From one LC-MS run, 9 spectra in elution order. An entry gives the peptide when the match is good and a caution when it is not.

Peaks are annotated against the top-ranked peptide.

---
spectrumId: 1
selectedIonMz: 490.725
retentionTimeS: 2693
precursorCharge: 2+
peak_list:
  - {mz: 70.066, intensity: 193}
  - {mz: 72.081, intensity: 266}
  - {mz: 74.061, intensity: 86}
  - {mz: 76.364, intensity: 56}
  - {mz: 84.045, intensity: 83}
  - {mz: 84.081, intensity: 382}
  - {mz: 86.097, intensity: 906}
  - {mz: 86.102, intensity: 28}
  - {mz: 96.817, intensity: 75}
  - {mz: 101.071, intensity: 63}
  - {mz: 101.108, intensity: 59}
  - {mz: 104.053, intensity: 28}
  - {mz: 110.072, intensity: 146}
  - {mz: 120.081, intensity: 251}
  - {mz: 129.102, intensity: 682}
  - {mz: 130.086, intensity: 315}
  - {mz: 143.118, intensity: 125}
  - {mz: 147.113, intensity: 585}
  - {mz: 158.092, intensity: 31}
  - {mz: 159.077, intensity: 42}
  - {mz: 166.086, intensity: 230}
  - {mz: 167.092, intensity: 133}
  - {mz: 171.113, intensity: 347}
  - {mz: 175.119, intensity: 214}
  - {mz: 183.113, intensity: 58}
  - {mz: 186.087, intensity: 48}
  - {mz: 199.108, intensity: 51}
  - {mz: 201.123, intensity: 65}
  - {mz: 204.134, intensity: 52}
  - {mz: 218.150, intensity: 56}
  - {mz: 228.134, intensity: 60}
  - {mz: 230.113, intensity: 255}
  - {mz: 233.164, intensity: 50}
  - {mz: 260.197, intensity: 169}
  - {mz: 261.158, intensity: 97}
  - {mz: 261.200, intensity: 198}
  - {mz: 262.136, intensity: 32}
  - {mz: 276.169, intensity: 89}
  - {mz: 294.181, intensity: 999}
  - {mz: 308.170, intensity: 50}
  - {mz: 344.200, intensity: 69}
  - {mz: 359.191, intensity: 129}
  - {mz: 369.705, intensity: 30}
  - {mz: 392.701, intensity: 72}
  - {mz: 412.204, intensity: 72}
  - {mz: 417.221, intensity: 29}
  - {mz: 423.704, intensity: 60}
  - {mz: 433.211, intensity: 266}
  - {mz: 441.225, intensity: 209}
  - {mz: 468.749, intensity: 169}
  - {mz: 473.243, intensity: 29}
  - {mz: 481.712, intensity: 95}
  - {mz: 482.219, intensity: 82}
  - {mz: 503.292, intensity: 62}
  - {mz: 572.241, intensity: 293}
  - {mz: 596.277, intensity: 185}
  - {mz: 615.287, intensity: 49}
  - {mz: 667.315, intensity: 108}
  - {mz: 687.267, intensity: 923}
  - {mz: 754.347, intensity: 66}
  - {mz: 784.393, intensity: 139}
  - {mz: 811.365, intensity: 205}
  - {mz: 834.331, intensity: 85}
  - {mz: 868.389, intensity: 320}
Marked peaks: 147.113 y1+ +K, 294.181 y2+ +F, 433.211 y7++, 572.241 b5+, 687.267 b6+ +D, 834.331 b7+ +F, 129.102 y1-H2O+, 130.086 y1-NH3+, 276.169 y2-H2O+, 84.045 imm E-H2O, 84.081 imm K-NH3, 101.108 imm K, 120.081 imm F
Best candidate: DNRGEDFK
Chance of being right: 95%
Alternative assignments: none close
Intensity explained: 44%; Precursor neutral mass: 979.435 Da; Order not shown by the fragments: N2-E5

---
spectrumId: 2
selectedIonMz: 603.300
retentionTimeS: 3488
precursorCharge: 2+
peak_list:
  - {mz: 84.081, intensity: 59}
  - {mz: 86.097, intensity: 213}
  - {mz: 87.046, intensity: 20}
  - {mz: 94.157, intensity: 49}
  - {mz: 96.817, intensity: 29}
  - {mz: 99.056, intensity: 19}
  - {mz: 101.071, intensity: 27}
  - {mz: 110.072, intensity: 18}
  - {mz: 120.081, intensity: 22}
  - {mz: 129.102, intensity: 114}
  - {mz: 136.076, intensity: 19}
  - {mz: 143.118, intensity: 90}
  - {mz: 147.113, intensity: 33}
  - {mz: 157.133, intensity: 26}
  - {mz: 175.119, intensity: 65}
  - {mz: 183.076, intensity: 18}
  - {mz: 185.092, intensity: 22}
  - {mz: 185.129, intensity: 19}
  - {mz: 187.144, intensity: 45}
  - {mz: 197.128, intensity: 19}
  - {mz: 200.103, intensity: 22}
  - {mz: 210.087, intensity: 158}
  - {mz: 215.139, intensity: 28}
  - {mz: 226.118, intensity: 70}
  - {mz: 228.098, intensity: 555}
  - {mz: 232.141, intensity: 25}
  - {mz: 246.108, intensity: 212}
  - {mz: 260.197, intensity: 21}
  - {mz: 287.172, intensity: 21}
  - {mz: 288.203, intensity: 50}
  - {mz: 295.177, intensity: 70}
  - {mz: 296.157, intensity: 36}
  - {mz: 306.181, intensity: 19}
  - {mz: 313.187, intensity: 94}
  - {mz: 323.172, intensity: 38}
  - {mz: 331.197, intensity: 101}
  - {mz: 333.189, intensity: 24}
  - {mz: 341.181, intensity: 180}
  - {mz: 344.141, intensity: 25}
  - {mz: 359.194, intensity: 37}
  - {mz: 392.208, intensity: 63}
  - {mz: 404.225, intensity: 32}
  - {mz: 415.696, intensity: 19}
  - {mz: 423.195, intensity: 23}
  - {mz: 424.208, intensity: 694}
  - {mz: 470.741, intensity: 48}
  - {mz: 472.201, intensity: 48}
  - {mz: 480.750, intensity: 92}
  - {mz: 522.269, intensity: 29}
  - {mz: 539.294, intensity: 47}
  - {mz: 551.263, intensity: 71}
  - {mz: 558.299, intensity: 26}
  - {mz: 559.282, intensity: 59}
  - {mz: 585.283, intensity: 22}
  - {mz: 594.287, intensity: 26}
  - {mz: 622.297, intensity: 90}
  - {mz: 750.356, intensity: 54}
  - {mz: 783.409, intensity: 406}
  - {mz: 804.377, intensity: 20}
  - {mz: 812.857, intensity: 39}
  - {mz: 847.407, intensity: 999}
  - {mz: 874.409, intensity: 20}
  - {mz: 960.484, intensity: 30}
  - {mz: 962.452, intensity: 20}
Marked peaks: 175.119 y1+ +R, 232.141 y2+ +G, 333.189 y3+ +T, 404.225 y4+ +A, 551.263 y5+ +M[+15.9949], 622.297 y6+ +A, 750.356 y7+ +Q, 847.407 y8+ +P, 424.208 y8++, 960.484 y9+ +L, 480.750 y9++, 246.108 b3+ +GST, 359.194 b4+ +L, 558.299 y6-CH4SO+, 783.409 y8-CH4SO+, 392.208 y8-CH4SO++, 415.696 y8-NH3++, 522.269 y10-H2O++, 228.098 b3-H2O+, 341.181 b4-H2O+, 331.197 a4+, 187.144 internal TL-CO, 197.128 internal TL-H2O, 200.103 internal QA, 215.139 internal TL, 226.118 internal PQ, 86.097 imm L/I, 101.071 imm Q
Best candidate: GSTLPQAM[+15.9949]ATGR
Chance of being right: 99%
Alternative assignments: none close
Intensity explained: 74%; Precursor neutral mass: 1204.585 Da; Order not shown by the fragments: G1-T3

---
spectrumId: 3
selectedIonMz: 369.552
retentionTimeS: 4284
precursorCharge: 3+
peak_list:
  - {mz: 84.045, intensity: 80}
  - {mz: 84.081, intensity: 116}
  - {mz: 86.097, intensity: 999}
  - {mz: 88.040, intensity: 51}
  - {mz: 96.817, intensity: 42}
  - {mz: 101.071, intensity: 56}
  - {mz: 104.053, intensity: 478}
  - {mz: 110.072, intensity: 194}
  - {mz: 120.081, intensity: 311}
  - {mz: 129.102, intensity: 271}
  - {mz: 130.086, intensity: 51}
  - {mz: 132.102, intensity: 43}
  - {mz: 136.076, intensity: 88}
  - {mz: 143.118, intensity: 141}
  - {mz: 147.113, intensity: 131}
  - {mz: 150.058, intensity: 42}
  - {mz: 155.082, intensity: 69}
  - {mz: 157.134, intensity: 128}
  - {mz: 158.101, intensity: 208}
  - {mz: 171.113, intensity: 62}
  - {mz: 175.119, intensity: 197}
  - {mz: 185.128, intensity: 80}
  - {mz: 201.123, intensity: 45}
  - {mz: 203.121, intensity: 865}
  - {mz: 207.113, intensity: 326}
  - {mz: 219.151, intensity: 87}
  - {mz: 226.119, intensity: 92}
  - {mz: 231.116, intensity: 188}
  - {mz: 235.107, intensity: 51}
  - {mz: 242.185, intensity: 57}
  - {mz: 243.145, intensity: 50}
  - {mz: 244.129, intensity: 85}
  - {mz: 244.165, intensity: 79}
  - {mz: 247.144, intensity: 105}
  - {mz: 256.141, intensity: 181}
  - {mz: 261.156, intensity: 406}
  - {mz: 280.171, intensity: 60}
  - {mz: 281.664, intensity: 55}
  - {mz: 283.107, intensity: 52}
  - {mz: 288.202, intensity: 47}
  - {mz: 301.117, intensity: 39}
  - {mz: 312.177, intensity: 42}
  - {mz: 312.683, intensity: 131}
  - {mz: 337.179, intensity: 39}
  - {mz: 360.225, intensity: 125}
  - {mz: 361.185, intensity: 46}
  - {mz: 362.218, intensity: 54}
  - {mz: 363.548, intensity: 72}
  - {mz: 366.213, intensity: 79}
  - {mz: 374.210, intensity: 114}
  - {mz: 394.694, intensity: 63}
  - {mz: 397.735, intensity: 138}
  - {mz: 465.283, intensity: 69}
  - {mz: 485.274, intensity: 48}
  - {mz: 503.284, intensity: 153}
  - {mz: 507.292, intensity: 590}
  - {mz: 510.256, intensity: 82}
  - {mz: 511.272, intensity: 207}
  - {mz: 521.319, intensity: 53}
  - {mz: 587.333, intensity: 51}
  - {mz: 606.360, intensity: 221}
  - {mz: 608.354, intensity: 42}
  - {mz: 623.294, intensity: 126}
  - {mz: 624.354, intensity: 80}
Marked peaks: 175.119 y1+ +R, 374.210 y3+ +QA, 511.272 y4+ +H, 256.141 y4++, 624.354 y5+ +L, 312.683 y5++, 362.218 y6++ +V, 397.735 y7++ +A, 366.213 b4-H2O+, 465.283 b5-H2O+, 101.071 a1+, 363.548 prec-H2O+++, 84.045 imm Q-NH3, 86.097 imm L/I, 110.072 imm H
Best candidate: QALAVLHQAR
Chance of being right: 99%
Alternative assignments: none close
Intensity explained: 28%; Precursor neutral mass: 1105.634 Da; Order not shown by the fragments: Q1-L3, Q8-A9

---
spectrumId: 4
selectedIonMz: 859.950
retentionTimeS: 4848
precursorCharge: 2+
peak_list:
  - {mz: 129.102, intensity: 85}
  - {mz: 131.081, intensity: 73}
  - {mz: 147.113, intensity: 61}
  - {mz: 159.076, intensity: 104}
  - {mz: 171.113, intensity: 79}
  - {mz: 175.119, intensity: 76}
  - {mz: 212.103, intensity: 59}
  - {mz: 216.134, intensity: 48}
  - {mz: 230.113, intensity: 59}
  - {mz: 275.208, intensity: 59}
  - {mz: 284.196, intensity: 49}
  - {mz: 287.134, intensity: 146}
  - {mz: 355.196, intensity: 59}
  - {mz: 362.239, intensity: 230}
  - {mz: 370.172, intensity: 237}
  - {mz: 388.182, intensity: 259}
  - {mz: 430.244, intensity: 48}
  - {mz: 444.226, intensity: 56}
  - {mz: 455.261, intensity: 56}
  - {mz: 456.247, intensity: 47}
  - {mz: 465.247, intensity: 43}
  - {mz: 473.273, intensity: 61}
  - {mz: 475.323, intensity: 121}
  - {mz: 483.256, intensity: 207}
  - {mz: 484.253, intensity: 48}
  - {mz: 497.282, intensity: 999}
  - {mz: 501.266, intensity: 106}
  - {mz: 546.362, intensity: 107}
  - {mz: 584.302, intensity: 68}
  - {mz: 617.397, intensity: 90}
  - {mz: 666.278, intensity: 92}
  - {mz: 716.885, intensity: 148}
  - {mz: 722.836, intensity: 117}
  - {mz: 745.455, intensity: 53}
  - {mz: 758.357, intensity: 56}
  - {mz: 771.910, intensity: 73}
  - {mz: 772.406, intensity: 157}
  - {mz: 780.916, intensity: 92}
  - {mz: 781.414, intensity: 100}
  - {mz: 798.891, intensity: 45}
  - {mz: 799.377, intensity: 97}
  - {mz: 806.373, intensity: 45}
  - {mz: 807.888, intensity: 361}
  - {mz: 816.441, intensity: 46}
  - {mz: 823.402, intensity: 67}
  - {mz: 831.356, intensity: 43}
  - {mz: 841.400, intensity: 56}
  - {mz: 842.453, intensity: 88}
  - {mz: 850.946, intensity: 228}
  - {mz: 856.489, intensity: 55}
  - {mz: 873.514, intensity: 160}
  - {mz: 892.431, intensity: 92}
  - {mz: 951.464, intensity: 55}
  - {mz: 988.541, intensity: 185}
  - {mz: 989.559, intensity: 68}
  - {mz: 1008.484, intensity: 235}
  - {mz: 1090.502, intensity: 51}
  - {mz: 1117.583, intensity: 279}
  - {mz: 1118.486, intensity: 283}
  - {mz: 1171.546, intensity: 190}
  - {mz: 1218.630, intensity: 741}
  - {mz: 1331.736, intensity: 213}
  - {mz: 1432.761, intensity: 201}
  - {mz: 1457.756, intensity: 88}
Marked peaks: 147.113 y1+ +K, 275.208 y2+ +K, 362.239 y3+ +S, 475.323 y4+ +L, 546.362 y5+ +A, 617.397 y6+ +A, 745.455 y7+ +Q, 873.514 y8+ +Q, 988.541 y9+ +D, 1117.583 y10+ +E, 1218.630 y11+ +T, 1432.761 y13+ +TL, 716.885 y13++, 780.916 y14++ +Q, 159.076 b2+ +SA, 287.134 b3+ +Q, 388.182 b4+ +T, 501.266 b5+ +L, 129.102 y1-H2O+, 856.489 y8-NH3+, 771.910 y14-H2O++, 772.406 y14-NH3++, 370.172 b4-H2O+, 483.256 b5-H2O+, 584.302 b6-H2O+, 131.081 a2+, 473.273 a5+, 850.946 prec-H2O++, 212.103 internal QT-H2O, 216.134 internal SK, 230.113 internal QT, 781.414 y14++ 13C
Best candidate: SAQTLTEDQQAALSKK
Chance of being right: 99%
Alternative assignments: none close
Intensity explained: 54%; Precursor neutral mass: 1717.885 Da; Order not shown by the fragments: S1-A2

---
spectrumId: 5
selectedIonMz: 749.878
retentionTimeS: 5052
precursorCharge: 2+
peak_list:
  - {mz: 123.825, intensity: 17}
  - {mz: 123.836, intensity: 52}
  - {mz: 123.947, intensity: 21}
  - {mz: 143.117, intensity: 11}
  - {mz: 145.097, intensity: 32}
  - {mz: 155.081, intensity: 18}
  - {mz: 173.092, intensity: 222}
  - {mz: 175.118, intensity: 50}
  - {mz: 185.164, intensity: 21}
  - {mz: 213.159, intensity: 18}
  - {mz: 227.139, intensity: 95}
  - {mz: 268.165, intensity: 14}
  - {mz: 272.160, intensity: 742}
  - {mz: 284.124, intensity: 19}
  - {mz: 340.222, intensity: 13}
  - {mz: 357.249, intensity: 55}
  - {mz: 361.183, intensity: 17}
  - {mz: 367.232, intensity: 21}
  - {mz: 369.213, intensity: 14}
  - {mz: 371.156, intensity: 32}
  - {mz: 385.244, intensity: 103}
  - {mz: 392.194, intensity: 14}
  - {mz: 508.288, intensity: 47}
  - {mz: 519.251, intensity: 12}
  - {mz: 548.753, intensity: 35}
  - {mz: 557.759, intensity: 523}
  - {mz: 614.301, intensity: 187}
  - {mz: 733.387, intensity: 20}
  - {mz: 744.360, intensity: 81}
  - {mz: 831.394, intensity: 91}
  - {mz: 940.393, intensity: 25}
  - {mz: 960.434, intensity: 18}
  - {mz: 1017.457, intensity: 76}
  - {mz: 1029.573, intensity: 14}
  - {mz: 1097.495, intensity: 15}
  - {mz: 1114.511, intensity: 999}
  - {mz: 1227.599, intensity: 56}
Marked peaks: 175.118 y1+ +R, 361.183 y3+ +AD, 519.251 y5+ +SA, 744.360 y7+ +PQ, 831.394 y8+ +S, 960.434 y9+ +E, 1017.457 y10+ +G, 1114.511 y11+ +P, 557.759 y11++, 1227.599 y12+ +L, 614.301 y12++, 173.092 b2+ +TA, 272.160 b3+ +V, 385.244 b4+ +L, 548.753 y11-H2O++, 155.081 b2-H2O+, 367.232 b4-H2O+, 145.097 a2+, 357.249 a4+, 185.164 internal VL-CO, 213.159 internal VL, 268.165 internal LPG, 284.124 internal PGE, 371.156 internal PGES
Best candidate: TAVLPGESPQSAADR
Chance of being right: 99%
Alternative assignments: none close
Intensity explained: 91%; Precursor neutral mass: 1497.741 Da; Order not shown by the fragments: T1-A2, P9-Q10, S11-A12, A13-D14

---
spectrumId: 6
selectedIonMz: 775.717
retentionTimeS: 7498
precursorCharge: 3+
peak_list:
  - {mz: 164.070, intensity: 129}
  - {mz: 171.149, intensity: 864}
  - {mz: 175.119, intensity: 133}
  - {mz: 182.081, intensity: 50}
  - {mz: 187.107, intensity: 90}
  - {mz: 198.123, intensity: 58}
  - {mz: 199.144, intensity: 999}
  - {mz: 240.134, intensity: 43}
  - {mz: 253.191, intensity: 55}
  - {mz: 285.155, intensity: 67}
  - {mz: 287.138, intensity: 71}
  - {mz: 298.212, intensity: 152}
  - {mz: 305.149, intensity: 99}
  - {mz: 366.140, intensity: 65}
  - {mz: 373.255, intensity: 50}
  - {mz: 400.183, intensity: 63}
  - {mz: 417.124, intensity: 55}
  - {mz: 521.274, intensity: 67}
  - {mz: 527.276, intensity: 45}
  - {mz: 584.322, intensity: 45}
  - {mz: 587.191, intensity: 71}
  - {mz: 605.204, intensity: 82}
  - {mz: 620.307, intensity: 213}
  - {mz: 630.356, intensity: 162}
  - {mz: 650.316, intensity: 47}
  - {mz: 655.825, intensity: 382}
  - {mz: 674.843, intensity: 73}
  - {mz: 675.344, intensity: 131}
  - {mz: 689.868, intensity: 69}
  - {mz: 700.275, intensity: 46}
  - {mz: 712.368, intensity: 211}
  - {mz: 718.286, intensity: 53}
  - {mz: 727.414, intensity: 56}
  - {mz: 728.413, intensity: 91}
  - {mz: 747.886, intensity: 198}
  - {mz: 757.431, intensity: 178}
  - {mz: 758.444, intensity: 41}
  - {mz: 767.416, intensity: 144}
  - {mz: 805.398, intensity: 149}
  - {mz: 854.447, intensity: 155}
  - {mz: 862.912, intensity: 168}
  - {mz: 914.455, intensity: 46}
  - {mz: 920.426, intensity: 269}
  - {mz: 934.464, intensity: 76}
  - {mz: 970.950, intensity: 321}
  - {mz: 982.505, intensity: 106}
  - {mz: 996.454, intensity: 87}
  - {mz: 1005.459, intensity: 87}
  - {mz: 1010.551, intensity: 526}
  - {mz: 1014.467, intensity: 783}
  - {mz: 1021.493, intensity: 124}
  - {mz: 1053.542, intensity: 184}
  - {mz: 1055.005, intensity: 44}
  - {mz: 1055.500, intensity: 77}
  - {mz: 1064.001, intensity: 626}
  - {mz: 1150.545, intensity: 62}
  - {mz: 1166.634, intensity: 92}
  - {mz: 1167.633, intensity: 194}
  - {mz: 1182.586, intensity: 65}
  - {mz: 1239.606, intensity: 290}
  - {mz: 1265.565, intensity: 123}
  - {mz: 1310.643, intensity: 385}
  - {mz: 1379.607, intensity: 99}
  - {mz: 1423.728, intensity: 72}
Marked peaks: 175.119 y1+ +R, 373.255 y3+ +VV, 630.356 y6+ +GAE, 767.416 y7+ +H, 854.447 y8+ +S, 982.505 y9+ +Q, 1053.542 y10+ +A, 527.276 y10++, 1182.586 y11+ +E, 1239.606 y12+ +G, 620.307 y12++, 1310.643 y13+ +A, 655.825 y13++, 1423.728 y14+ +I, 712.368 y14++, 747.886 y15++ +A, 805.398 y16++ +D, 862.912 y17++ +D, 920.426 y18++ +D, 970.950 y19++ +T, 1014.467 y20++ +S, 1064.001 y21++ +V, 199.144 b2+ +VV, 298.212 b3+ +V, 1005.459 y20-H2O++, 171.149 a2+, 187.107 internal VS, 417.124 internal DDDA
Best candidate: VVVSTDDDAIAGEAQSHGAEVVR
Chance of being right: 99%
Alternative assignments: none close
Intensity explained: 69%; Precursor neutral mass: 2324.129 Da; Order not shown by the fragments: G18-E20

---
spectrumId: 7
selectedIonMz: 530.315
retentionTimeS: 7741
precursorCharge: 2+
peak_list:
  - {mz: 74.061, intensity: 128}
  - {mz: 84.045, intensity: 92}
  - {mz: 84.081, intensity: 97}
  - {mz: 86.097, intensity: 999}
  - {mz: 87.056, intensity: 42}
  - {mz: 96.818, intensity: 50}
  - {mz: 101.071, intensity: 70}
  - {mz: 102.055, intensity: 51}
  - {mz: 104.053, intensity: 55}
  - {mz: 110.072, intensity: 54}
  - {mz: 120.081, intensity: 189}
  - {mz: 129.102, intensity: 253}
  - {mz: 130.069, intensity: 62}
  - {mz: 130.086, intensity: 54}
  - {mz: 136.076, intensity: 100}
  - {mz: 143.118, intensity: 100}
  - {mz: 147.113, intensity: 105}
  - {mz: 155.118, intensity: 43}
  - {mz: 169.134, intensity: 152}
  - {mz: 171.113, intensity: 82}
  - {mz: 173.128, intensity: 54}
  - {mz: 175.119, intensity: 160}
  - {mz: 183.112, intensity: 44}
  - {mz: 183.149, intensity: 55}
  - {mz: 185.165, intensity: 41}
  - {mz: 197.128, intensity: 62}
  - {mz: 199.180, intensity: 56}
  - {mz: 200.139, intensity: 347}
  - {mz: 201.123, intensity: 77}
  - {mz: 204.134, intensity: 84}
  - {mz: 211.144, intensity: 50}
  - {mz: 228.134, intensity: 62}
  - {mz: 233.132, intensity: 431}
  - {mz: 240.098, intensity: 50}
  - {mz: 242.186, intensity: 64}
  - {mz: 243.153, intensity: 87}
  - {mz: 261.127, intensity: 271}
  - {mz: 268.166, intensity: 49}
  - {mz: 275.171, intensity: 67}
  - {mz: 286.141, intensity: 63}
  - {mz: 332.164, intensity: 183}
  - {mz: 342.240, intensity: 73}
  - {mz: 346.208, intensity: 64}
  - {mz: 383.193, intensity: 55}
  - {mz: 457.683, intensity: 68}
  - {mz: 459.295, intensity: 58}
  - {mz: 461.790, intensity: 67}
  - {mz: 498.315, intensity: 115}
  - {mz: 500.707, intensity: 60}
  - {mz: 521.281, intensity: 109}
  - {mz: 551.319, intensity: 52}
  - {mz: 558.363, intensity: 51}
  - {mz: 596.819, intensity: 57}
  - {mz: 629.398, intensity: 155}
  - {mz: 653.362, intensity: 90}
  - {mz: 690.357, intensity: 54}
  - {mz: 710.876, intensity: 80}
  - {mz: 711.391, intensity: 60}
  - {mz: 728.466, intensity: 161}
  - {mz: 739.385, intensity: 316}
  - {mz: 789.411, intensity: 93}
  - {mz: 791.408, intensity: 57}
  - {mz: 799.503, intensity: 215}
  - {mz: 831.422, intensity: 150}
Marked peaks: 147.113 y1+ +K, 204.134 y2+ +G, 275.171 y3+ +A, 346.208 y4+ +A, 459.295 y5+ +L, 558.363 y6+ +V, 629.398 y7+ +A, 728.466 y8+ +V, 799.503 y9+ +A, 261.127 b2+ +M[+15.9949]L, 332.164 b3+ +A, 129.102 y1-H2O+, 130.086 y1-NH3+, 197.128 b2-CH4SO+, 268.166 b3-CH4SO+, 233.132 a2+, 498.315 prec-CH4SO++, 84.081 imm K-NH3, 86.097 imm L/I, 104.053 imm M
Best candidate: M[+15.9949]LAVAVLAAGK
Chance of being right: 99%
Alternative assignments: none close
Intensity explained: 48%; Precursor neutral mass: 1058.615 Da; Order not shown by the fragments: M1-L2

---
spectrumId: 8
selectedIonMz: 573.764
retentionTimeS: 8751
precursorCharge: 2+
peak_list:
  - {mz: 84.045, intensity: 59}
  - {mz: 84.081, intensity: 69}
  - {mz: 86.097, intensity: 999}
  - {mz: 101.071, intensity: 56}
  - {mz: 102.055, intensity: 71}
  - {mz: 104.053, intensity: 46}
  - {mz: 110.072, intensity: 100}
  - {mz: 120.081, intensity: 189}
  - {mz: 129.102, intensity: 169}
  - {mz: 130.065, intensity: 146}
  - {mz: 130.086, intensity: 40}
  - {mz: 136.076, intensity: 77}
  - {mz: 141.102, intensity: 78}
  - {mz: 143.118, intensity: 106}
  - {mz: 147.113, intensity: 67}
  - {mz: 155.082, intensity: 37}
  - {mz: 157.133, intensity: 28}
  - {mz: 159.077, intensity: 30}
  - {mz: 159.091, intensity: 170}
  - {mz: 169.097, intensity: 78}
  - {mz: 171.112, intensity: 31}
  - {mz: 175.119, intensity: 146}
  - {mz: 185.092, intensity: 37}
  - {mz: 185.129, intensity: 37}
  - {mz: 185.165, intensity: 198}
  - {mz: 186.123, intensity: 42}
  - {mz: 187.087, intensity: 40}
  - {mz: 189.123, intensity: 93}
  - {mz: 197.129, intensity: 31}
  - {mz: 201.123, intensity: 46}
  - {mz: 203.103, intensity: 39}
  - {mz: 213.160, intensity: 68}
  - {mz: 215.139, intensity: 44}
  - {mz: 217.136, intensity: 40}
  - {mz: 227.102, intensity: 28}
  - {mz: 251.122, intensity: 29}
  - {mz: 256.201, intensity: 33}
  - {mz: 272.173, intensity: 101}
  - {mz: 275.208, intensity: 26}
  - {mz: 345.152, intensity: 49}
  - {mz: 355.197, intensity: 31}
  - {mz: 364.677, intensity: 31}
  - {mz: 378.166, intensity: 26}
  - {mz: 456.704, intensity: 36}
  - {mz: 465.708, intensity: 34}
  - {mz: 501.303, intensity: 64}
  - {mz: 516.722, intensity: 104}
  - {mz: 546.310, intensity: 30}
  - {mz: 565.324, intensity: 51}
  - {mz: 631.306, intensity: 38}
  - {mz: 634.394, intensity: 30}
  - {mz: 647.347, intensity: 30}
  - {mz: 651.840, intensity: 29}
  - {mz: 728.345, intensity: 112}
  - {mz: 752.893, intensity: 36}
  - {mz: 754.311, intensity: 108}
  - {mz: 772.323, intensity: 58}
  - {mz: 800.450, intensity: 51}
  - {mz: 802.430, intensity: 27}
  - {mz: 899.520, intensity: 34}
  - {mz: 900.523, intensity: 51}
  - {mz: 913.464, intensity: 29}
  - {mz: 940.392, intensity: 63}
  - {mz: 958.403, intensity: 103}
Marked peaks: 189.123 y2+ +LG, 772.323 b7+, 958.403 b8+ +W, 171.112 y2-H2O+, 754.311 b7-H2O+, 940.392 b8-H2O+, 102.055 a1+, 159.077 a2+, 84.045 imm E-H2O, 86.097 imm L/I, 110.072 imm H, 120.081 imm F, 159.091 imm W
Best candidate: EGAFHTEWLG
Chance of being right: 60%
Alternative assignments: other - 40%
Precursor neutral mass: 1145.513 Da

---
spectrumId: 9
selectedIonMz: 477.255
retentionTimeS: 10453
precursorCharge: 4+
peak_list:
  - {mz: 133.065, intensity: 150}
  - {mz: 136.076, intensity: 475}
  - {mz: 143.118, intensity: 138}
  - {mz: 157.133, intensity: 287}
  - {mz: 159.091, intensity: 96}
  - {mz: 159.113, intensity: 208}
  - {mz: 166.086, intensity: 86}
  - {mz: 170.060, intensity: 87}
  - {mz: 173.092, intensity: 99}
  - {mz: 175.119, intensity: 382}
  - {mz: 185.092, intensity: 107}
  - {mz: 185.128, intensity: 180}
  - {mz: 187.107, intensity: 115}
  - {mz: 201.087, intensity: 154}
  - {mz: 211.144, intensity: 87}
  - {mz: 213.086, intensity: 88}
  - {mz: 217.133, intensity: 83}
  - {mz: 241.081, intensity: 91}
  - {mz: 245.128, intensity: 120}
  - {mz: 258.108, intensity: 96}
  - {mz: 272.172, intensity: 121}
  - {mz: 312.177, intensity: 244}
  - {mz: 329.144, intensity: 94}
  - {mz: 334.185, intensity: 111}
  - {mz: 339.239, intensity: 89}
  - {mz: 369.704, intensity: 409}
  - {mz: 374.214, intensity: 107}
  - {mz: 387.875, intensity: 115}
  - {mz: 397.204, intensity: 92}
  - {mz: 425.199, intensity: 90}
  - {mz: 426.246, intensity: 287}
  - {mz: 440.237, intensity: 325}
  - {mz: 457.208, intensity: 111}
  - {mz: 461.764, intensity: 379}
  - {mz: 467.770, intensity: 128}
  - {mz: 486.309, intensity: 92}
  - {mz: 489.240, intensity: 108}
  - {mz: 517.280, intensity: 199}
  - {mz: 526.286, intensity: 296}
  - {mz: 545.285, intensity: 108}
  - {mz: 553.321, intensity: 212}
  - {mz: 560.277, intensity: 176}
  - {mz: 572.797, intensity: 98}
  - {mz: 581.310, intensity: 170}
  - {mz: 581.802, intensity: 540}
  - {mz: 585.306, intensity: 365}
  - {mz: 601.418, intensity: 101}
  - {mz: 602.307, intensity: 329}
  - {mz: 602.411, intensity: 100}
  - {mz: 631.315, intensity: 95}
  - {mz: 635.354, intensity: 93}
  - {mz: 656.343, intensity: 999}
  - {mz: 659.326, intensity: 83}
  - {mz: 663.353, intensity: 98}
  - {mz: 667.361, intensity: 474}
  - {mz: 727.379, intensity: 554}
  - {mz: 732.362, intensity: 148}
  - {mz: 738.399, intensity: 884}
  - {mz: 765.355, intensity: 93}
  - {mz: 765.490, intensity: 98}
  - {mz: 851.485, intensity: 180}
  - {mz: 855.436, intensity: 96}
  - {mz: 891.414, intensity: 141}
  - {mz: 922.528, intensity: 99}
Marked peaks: 175.119 y1+ +R, 312.177 y2+ +H, 440.237 y3+ +Q, 553.321 y4+ +L, 667.361 y5+ +N, 334.185 y5++, 738.399 y6+ +A, 369.704 y6++, 851.485 y7+ +I, 426.246 y7++, 922.528 y8+ +A, 461.764 y8++, 526.286 y9++ +E, 339.239 b3+ +KPL, 585.306 b5+ +MD, 656.343 b6+ +A, 727.379 b7+ +A, 855.436 b8+ +Q, 517.280 y9-H2O++, 581.310 y10-H2O++, 581.802 y10-NH3++, 157.133 internal AI-CO, 173.092 internal EA-CO, 185.128 internal AI, 201.087 internal EA, 211.144 internal PL, 258.108 internal QE, 329.144 internal AQE, 457.208 internal PLMD
Best candidate: KPLMDAAQEAIANLQHR
Chance of being right: 99%
Alternative assignments: none close
Intensity explained: 65%; Precursor neutral mass: 1904.991 Da; Order not shown by the fragments: K1-L3, M4-D5

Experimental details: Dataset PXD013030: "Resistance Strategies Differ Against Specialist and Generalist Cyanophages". Recorded for this sample: organism: Synechococcus; treatment: uninfected. The proteins had been digested by trypsin. Acquired on Q Exactive with HCD.